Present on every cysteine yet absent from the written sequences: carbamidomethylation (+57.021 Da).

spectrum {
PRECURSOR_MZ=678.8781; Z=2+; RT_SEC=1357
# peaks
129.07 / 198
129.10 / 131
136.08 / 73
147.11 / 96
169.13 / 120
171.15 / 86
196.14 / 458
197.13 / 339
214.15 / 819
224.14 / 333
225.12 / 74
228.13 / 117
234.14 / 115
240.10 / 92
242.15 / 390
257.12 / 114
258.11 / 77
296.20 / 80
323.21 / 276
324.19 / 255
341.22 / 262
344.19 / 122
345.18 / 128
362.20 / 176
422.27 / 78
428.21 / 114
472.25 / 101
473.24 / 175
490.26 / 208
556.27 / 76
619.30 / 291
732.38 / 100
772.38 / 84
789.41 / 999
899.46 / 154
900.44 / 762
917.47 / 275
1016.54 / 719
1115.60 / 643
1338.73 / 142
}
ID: QIVVQGLEQQSK
Estimated probability: 0.99
Mods: none
Formula: C58H101N17O20
Error: +0.6 ppm
Protein match: Antifreeze protein Maxi (102654146, A0A7M7H625)
Protein positions: 129-140
Marked peaks: y1-H2O = 129.10 | y1 = 147.11 | a2 = 214.15 | b2-H2O = 224.14 | b2-NH3 = 225.12 | internal VQ = 228.13 | y2 = 234.14 | internal EQ-H2O = 240.10 | b2 = 242.15 | internal QQ = 257.12 | internal EQ = 258.11 | b3-H2O = 323.21 | b3-NH3 = 324.19 | b3 = 341.22 | y3-H2O = 344.19 | y3-NH3 = 345.18 | y3 = 362.20 | b4-H2O = 422.27 | internal QGLE = 428.21 | y4-H2O = 472.25 | y4-NH3 = 473.24 | y4 = 490.26 | y5 = 619.30 | y6 = 732.38 | y7-NH3 = 772.38 | y7 = 789.41 | y8-H2O = 899.46 | y8-NH3 = 900.44 | y8 = 917.47 | y9 = 1016.54 | y10 = 1115.60

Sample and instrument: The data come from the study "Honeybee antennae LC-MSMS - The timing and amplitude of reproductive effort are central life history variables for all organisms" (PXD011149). Taxon: Apis mellifera. The protein sample was treated with trypsin for digestion. Run on Q Exactive.